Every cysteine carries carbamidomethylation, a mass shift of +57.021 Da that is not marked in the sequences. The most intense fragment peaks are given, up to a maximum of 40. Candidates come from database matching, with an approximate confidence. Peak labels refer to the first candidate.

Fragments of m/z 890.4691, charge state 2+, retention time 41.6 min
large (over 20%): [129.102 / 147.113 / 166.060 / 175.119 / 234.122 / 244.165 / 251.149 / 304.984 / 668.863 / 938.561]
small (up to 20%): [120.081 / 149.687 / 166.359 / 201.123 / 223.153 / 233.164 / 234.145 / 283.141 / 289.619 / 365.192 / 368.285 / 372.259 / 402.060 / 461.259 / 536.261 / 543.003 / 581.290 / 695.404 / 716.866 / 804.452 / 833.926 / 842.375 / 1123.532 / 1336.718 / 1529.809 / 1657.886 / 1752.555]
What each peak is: [(120.081, "imm F"), (129.102, "y1-H2O"), (147.113, "y1"), (223.153, "a2"), (244.165, "y2"), (251.149, "b2"), (365.192, "b3"), (372.259, "y3"), (833.926, "y15++"), (842.375, "b7"), (938.561, "y9")]
Peptide call: IHNNTFDPALIGDKPK
Match confidence: 99%
Runners-up: nothing close
Modified residues: none
Chemical formula: C80H126N22O24
Calculated mass: 1778.9315 Da
Error: -4.4 ppm
Share of listed intensity explained: 46%
Cleavages seen: 7 of 15
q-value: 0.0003
Species: Mus musculus
Precursor neutral mass: 1778.924 Da
Order taken from the database: N4-D7, P8-D13

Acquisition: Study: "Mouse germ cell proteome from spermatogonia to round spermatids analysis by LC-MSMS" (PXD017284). Derived from Mus musculus. Recorded for this sample: material: male germ cells; fraction: fraction 3. Protease used: trypsin. Acquired on Q Exactive HF with HCD.